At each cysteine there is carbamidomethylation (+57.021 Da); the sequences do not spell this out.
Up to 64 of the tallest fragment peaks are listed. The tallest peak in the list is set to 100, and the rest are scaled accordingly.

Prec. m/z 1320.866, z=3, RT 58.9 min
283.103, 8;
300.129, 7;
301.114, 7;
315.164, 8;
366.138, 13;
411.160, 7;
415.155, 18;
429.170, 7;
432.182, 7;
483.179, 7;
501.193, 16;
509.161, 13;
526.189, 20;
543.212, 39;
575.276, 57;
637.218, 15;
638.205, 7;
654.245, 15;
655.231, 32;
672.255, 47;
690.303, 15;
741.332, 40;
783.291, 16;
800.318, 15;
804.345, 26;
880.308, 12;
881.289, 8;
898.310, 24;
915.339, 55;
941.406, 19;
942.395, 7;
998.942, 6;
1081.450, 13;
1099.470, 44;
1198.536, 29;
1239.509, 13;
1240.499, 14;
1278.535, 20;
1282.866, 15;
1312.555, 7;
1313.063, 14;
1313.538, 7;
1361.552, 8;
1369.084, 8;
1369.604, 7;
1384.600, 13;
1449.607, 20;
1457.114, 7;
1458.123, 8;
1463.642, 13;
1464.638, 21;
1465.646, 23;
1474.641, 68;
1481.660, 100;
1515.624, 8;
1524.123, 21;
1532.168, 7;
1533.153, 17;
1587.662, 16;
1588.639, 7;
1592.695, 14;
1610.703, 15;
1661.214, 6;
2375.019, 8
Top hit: DQGNQEQDPNIS[Phospho]NGEEEEEKEPGEVGTHNDNQEGK (99%)
Mods: phosphorylation on S12; Chemical formula: C153H235N48O74P; Bond coverage: 17 of 34; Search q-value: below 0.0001; Measured neutral mass: 3959.576 Da; Residues whose order the peaks leave open: D1-G3, P9-I11, S12-E17, E18-K20, G23-E24, G26-T27, N31-K35
Explained peaks: 283.103 is b(3)-H2O; 300.129 is int QGN; 301.114 is b(3); 315.164 is y(3)-H2O; 415.155 is b(4); 429.170 is int GNQE; 501.193 is int QEQD; 526.189 is b(5)-NH3; 543.212 is b(5); 575.276 is y(5); 654.245 is b(6)-H2O; 655.231 is b(6)-NH3; 672.255 is b(6); 690.303 is y(6); 741.332 is y(14)++; 783.291 is b(7)-NH3; 800.318 is b(7); 804.345 is y(7); 898.310 is b(8)-NH3; 915.339 is b(8); 941.406 is y(8); 998.942 is y(18)++; 1081.450 is y(10)-H2O; 1099.470 is y(10); 1198.536 is y(11); 1239.509 is b(11); 1312.555 is y(24)-H3PO4++; 1313.063 is y(24)-H3PO4++ 13C; 1361.552 is y(24)++; 1369.084 is y(25)-H3PO4++; 1384.600 is y(13); 1463.642 is y(14)-H2O; 1464.638 is y(14)-NH3; 1465.646 is y(14)-NH3 13C; 1474.641 is y(27)-H3PO4++; 1481.660 is y(14); 1532.168 is y(28)-H3PO4++; 1592.695 is y(15)-H2O; 1610.703 is y(15)

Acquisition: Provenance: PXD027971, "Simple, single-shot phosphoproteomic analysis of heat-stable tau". The study's record names Macaca mulatta and Rattus norvegicus. Cleaved with trypsin. Source instrument: Q Exactive.